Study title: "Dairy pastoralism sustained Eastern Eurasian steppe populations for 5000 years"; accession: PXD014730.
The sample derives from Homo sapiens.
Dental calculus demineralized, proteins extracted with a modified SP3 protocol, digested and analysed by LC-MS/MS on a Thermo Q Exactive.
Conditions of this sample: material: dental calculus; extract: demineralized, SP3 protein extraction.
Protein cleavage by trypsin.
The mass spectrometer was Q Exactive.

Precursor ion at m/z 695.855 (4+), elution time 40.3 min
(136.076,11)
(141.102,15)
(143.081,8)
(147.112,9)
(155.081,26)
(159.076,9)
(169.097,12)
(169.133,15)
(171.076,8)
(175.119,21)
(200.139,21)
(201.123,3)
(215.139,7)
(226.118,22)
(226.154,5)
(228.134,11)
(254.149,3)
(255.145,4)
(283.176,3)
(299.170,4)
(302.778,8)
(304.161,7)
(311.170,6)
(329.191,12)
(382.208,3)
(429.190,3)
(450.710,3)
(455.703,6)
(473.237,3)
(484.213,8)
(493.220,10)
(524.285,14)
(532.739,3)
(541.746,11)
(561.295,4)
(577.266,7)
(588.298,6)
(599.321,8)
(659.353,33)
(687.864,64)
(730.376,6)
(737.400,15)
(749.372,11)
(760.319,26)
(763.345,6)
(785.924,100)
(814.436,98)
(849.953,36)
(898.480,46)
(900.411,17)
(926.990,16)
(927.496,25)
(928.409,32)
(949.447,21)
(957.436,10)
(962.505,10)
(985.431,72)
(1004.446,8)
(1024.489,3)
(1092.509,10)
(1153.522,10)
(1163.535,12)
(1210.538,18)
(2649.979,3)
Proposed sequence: SGDRGETGPAGPAGPVGPVGARGPAGPQ[Deamidated]GPR
Confidence: 80%
Matched peaks: 175.119: y(1) +R; 329.191: y(3) +GP; 561.295: y(12)++; 659.353: y(14)++ +PV; 687.864: y(15)++ +G; 737.400: y(16)++ +V; 785.924: y(17)++ +P; 524.285: y(17)+++; 814.436: y(18)++ +G; 849.953: y(19)++ +A; 898.480: y(20)++ +P; 599.321: y(20)+++; 926.990: y(21)++ +G; 962.505: y(22)++ +A; 760.319: b(8); 429.190: b(9)++ +P; 928.409: b(10) +A; 985.431: b(11) +G; 493.220: b(11)++; 541.746: b(12)++ +P; 1153.522: b(13) +A; 577.266: b(13)++; 1210.538: b(14) +G; 255.145: y(2)-NH3; 455.703: b(10)-H2O++; 484.213: b(11)-H2O++; 532.739: b(12)-H2O++; 900.411: a(10); 957.436: a(11); 141.102: int(PA-CO); 155.081: int(GP); 159.076: int(TG); 169.097: int(PA); 226.118: int(GPA); 228.134: int(VGA); 254.149: int(GPV); 311.170: int(GPVG); 927.496: y(21)++ isotope